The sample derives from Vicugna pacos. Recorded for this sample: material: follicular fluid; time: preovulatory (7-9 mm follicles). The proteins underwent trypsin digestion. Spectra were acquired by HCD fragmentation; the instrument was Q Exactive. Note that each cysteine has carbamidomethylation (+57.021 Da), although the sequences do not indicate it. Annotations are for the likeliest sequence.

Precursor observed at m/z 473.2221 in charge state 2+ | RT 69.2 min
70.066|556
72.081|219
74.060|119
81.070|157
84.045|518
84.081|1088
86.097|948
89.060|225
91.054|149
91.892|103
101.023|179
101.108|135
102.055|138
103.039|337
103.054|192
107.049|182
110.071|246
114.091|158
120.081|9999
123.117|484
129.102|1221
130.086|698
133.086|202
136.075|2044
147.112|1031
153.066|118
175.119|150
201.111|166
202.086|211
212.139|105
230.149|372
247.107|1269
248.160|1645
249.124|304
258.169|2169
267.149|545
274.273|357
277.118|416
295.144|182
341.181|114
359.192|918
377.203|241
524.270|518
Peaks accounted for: y(1) at 147.112 | y(2) at 248.160 | y(3) at 377.203 | y(4) at 524.270 | y(1)-18 at 129.102 | y(1)-17 at 130.086 | y(2)-18 at 230.149 | y(3)-18 at 359.192 | a(1) at 84.045 | a(2) at 247.107 | internal FE-28 at 249.124 | internal FF-28 at 267.149 | internal FE at 277.118 | internal FF at 295.144 | imm. T at 74.060 | imm. K-17 at 84.081 | imm. K at 101.108 | imm. E at 102.055 | imm. F at 120.081 | imm. Y at 136.075
Rank 1: [-17.0265]-QYFFETK (almost certain, 99%)
Mods: cyclisation to pyroglutamate on the N-terminus; Theoretical neutral mass: 944.4280 Da; Mass error: +1.8 ppm; Intensity explained: 75%; From protein: Beta-nerve growth factor (NGF, A0A6I9II97); Taxon: Vicugna pacos; Order not fixed by the main ion series: Q1-F3